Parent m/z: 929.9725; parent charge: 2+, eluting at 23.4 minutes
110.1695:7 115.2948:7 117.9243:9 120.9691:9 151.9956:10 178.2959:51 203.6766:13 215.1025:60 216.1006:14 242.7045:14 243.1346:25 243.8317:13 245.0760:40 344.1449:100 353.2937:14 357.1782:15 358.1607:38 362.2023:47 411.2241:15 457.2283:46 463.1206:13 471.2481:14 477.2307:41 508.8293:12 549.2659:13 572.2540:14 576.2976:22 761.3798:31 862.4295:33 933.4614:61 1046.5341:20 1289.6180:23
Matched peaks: 215.1025 b2+, 243.1346 int(EL), 245.0760 int(DE), 344.1449 b3+, 357.1782 int(LDQ), 358.1607 int(DEL), 362.2023 y3+, 457.2283 b4+, 477.2307 y4+, 576.2976 y5+, 761.3798 y7+, 862.4295 y8+, 933.4614 y9+
Match: VDELLDQLATGQVDSQK
Chance of being right: 99%
PTMs: none | Theoretical neutral mass: 1857.9320 Da | Intensity explained: 66% | Bonds covered: 9 of 16 | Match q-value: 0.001 | Protein: Developmental pluripotency associated 2 L homeolog isoform X1 (dppa2.L, A0A8J0U3V4) | Location: 219-235 | Taxon: Xenopus laevis | Measured neutral mass: 1857.930 Da | Stretches of unproven order: V1-D2, L5-L8, G11-Q12, S15-K17

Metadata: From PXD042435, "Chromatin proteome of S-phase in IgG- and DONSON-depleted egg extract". Sample source (organism): Xenopus laevis. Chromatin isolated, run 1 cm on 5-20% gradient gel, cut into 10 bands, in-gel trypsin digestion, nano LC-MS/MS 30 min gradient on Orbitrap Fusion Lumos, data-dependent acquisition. Sample details: material: egg extract replicating chromatin; fraction: band 10. Protease used: trypsin. Source instrument: Orbitrap Fusion Lumos.